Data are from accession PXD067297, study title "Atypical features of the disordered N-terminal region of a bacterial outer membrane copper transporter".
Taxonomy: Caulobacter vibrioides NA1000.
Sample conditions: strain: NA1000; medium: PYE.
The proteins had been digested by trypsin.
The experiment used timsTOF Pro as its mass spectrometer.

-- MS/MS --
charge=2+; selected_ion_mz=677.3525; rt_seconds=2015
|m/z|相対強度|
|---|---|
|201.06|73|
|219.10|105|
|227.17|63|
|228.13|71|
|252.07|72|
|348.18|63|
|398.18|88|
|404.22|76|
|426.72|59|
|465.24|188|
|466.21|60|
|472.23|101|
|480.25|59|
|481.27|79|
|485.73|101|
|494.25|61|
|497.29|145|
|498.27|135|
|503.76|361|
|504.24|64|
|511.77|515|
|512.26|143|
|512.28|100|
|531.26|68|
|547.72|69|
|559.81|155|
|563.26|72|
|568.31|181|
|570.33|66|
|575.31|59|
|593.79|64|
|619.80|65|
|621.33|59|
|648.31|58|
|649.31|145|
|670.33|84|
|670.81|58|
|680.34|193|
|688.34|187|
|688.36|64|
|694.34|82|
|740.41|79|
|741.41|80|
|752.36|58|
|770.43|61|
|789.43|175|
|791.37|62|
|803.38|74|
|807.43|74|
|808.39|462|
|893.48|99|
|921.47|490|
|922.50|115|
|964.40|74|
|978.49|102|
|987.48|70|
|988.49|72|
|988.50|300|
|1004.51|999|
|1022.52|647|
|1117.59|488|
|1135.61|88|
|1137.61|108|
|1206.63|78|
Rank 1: NTIDHVQITIAE (almost certain)
Mods: none | Share of listed intensity explained: 49% | Bond coverage: 6 of 11 | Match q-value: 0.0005 | Species: Caulobacter vibrioides | Precursor neutral mass: 1352.690 Da | Cleavage: one end was not made by the enzyme | Residues whose order the peaks leave open: N1-V6
Assigned peaks: y2 at 219.10 | b9++ at 511.77 | b10-NH3++ at 559.81 | b5-H2O at 563.26 | b10++ at 568.31 | b6 at 680.34 | b7-NH3 at 791.37 | b7 at 808.39 | y8-NH3 at 893.48 | b8 at 921.47 | b9-H2O at 1004.51 | b9 at 1022.52 | b10-H2O at 1117.59 | b10 at 1135.61 | b11 at 1206.63